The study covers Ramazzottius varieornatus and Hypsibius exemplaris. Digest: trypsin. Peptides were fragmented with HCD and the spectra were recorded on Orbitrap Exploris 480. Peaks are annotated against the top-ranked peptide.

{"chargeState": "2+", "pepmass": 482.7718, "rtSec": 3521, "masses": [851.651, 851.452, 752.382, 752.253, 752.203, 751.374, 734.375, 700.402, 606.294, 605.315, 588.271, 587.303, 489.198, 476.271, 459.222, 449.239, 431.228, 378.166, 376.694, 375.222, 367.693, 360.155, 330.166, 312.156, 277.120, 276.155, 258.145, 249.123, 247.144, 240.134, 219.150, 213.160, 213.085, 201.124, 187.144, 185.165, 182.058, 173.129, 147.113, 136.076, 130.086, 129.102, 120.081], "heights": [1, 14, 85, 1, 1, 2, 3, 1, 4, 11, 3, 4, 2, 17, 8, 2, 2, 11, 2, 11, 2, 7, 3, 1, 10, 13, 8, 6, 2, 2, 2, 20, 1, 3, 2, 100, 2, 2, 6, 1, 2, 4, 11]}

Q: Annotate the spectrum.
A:
Imm-F 120.081
y1-H2O 129.102
y1-NH3 130.086
y1 147.113
internal TV-CO 173.129
a2 185.165
internal TV 201.124
b2 213.160
internal VF-CO 219.150
internal VF 247.144
internal FE-CO 249.123
y2-H2O 258.145
y2 276.155
internal FE 277.120
internal ETV-H2O 312.156
internal ETV 330.166
internal FET-H2O 360.155
y6-H2O^2 367.693
y3 375.222
y6^2 376.694
internal FET 378.166
y4 476.271
y5-H2O 587.303
y5 605.315
y6-H2O 734.375
y6 752.382
y7 851.452

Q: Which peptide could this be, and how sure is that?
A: LVFETVEK
P(correct): 0.99
Alternatives: none in contention

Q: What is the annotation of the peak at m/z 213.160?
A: The ion b2 accounts for m/z 213.160: the first 2 residues (LV), charge 1+.

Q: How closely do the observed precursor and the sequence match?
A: Calc. m/z 482.7711, error +1.4 ppm.